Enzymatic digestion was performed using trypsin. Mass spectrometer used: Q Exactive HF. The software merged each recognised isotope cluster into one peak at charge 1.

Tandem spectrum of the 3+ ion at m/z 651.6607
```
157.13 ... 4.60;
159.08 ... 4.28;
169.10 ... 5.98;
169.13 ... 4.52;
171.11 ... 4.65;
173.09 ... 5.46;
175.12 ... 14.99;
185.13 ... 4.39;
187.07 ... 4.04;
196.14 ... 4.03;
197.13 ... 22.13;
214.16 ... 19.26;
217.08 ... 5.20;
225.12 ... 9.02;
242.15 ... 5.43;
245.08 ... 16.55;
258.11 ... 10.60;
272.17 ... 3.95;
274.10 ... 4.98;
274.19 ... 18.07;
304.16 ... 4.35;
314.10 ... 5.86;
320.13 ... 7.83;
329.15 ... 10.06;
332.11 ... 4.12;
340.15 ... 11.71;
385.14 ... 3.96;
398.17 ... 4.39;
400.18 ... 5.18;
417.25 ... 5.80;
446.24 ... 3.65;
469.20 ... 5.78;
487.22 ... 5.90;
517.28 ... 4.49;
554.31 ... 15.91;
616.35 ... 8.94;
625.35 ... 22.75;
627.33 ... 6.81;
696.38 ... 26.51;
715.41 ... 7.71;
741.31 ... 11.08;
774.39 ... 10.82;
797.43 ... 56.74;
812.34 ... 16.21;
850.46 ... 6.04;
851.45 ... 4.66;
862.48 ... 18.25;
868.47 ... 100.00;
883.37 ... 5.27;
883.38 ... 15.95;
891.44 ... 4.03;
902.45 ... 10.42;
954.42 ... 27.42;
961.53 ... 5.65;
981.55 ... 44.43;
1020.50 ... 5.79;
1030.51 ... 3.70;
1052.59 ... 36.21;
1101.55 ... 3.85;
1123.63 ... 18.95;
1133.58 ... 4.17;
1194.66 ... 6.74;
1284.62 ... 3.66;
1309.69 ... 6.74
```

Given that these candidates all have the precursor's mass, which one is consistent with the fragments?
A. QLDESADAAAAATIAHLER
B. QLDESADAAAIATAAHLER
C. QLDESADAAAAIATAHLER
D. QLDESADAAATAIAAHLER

Best fit: B
The b and y ion matches total 11 for A, 14 for B, 12 for C and 12 for D.

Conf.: 99%
Peaks accounted for:
mz,ion
157.13,internal-AI-CO
159.08,internal-SA
173.09,internal-AT
175.12,y1
185.13,internal-AI
187.07,internal-AD
214.16,a2
217.08,internal-ES
225.12,b2-NH3
242.15,b2
245.08,internal-DE
258.11,internal-ADA
274.10,internal-SAD
304.16,y2
314.10,internal-DES-H2O
329.15,internal-ADAA
332.11,internal-DES
340.15,b3-NH3
417.25,y3
554.31,y4
625.35,y5
696.38,y6
741.31,b7-H2O
797.43,y7
812.34,b8-H2O
850.46,y8-H2O
868.47,y8
883.38,b9-H2O
954.42,b10-H2O
981.55,y9
1052.59,y10
1123.63,y11
1194.66,y12
1309.69,y13